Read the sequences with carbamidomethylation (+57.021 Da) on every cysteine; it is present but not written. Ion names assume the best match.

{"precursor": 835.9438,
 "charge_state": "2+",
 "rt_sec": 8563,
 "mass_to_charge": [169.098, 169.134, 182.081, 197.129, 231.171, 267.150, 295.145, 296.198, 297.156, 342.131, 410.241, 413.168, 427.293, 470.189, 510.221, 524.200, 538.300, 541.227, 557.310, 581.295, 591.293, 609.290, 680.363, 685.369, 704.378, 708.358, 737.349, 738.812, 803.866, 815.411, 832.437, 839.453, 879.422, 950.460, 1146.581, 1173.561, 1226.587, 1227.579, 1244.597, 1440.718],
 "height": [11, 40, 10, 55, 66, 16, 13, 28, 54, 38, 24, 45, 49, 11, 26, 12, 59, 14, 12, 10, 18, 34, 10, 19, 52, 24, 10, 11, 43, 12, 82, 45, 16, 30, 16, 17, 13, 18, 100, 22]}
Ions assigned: [(231.171, "y2 +VL"), (427.293, "y4 +PV"), (839.453, "y8"), (295.145, "b2 +FF"), (591.293, "b5 +PAQ"), (704.378, "b6 +I"), (832.437, "b7 +Q"), (1173.561, "b10 +PED"), (1244.597, "b11 +A"), (1440.718, "b13 +PV"), (815.411, "b7-17"), (1226.587, "b11-18"), (1227.579, "b11-17"), (267.150, "a2"), (169.098, "internal PA"), (169.134, "internal PV-28"), (197.129, "internal PV"), (296.198, "internal PVV"), (297.156, "internal PAQ"), (342.131, "internal PED"), (410.241, "internal PAQI"), (413.168, "internal PEDA"), (470.189, "internal QPED"), (510.221, "internal PEDAP"), (538.300, "internal PAQIQ"), (609.290, "internal PEDAPV")]
Sequences that fit:
1) FFPAQIQPEDAPVVL - confident
Intensity explained: 80%; Organism: Homo sapiens; Precursor neutral mass: 1669.873 Da; Residues the ladder does not order: P3-Q5, P8-D10, P12-V13, V14-L15

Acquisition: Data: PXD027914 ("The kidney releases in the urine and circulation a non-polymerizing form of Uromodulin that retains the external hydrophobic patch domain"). Organism: Homo sapiens. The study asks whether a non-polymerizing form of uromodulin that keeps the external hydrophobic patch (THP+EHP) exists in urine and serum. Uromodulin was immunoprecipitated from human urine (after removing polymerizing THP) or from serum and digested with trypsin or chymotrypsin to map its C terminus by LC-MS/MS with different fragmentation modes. The sample: method: Orbitrap Fusion Lumos, chymotrypsin digest, EThcD. The enzyme used for digestion was chymotrypsin. Frag. method: HCD.